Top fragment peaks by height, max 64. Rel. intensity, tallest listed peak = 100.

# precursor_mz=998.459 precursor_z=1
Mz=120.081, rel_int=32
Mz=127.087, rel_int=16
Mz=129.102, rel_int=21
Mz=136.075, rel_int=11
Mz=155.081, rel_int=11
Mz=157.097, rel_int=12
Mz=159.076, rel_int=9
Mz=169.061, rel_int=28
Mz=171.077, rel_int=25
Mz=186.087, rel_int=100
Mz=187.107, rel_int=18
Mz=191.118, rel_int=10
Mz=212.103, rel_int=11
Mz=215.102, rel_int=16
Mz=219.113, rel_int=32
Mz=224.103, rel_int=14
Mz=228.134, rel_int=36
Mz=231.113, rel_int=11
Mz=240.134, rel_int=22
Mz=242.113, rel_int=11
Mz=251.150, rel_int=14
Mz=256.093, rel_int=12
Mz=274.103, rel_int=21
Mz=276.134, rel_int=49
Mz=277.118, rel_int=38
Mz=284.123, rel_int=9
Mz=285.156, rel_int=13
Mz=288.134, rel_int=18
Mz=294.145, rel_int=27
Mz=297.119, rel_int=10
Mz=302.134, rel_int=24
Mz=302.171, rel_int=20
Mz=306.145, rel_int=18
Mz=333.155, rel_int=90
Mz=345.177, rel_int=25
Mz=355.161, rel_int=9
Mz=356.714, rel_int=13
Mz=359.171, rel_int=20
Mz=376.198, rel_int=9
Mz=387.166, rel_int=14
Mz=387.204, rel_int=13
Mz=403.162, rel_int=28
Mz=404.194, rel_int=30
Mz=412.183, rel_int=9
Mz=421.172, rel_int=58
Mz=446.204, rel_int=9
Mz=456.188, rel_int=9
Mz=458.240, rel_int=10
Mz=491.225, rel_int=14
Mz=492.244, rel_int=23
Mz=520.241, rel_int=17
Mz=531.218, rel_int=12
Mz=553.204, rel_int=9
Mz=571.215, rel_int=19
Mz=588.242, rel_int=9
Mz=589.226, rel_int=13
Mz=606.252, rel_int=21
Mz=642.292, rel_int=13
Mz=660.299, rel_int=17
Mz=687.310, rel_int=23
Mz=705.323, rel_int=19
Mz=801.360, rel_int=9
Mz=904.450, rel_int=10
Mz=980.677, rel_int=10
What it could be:
  GQFASDVQF [99%]
Molecular formula: C45H63N11O15 | Calculated mass: 997.4505 Da | Bonds covered: 6 of 8 | Protein: Ras association domain-containing protein 7 (RASSF7, Q02833) | Protein's organism: Homo sapiens | Neutral mass: 997.452 Da | Order not fixed by the main ion series: G1-Q2, Q8-F9
Labelled peaks:
- F immonium, 120.081
- b2, 186.087
- internal ASD-H2O, 256.093
- internal ASD, 274.103
- y2-H2O, 276.134
- internal SDV-H2O, 284.123
- internal FAS-H2O, 288.134
- y2, 294.145
- internal SDV, 302.134
- internal FAS, 306.145
- b3, 333.155
- a4, 376.198
- b4-NH3, 387.166
- b4, 404.194
- internal FASD, 421.172
- b5, 491.225
- b6-H2O, 588.242
- b6-NH3, 589.226
- b6, 606.252
- b7-H2O, 687.310
- b7, 705.323

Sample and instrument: The specimen is from Homo sapiens. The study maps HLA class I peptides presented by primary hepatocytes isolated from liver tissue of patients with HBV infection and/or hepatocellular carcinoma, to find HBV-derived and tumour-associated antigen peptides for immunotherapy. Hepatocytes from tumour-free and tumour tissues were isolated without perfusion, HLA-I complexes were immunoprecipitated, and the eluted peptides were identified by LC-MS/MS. The sample: extract: HLA-I bound peptides (immunoprecipitation). Which protease was used? None; the peptides were measured undigested. Instrument: Orbitrap Fusion Lumos (fragmentation by HCD).